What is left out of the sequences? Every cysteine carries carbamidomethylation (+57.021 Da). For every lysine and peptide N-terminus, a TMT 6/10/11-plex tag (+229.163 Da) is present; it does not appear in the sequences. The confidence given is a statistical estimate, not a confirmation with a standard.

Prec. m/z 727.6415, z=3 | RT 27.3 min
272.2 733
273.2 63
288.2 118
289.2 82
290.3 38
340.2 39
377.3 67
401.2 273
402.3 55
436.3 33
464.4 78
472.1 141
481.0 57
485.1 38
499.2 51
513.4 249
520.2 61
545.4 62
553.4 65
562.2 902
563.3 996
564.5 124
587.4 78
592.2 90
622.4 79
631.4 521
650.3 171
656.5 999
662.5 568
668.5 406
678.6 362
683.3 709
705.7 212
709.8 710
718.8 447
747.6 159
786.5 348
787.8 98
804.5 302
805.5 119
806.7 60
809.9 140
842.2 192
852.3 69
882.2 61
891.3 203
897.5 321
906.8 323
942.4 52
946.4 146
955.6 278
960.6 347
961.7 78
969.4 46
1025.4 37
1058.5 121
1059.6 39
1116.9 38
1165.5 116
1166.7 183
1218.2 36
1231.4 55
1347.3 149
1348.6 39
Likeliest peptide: FSVPSGSS(ph)PGSQS(ph)DAEPR
Confidence: moderate, 75%
Close rivals: FSVPSGS(ph)SPGSQS(ph)DAEPR [very low, 20%]
Protein: Centrosomal protein of 192 kDa (CEP192, Q8TEP8)
Location: 69-86
Organism: Homo sapiens
Fragment annotation (first sequence): 563.3 b3 | 562.2 y10^2+ | 272.2 y2 | 786.5 b6-18 | 960.6 b8-98 | 804.5 b6 | 955.6 b16^2+ | 401.2 y3 | 513.4 y10-98^2+ | 891.3 b15^2+ | 842.2 b15-98^2+ | 650.3 b11^2+ | 747.6 b5 | 946.4 b16-18^2+ | 472.1 y4 | 809.9 y15^2+ | 564.5 b3 13C | 1058.5 b8 | 805.5 b6 13C | 961.7 b8-98 13C | 464.4 b2 | 587.4 y5 | 377.3 b1 | 553.4 y10-18^2+ | 545.4 b3-18 | 402.3 y3 13C | 969.4 y8 | 1059.6 b8 13C | 485.1 y8^2+ | 1025.4 y10-98

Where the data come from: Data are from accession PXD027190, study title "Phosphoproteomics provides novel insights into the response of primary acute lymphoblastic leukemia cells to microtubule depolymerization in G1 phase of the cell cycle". Taxon: Homo sapiens. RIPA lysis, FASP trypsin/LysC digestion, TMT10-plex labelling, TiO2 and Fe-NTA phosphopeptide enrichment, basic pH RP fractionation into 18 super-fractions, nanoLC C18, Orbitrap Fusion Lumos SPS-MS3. Sample details: strain: ALL-5 primary acute lymphoblastic leukemia cells; material: cells (G1 phase, elutriated); health: acute lymphoblastic leukemia; medium: Iscove's Modified Dulbecco's Medium with supplements; extract: phosphopeptide enriched (TiO2 and Fe-NTA). Peptides were produced with trypsin as the protease. Mass spectrometer used: Orbitrap Fusion Lumos. Fragment tolerance: 0.5 m/z.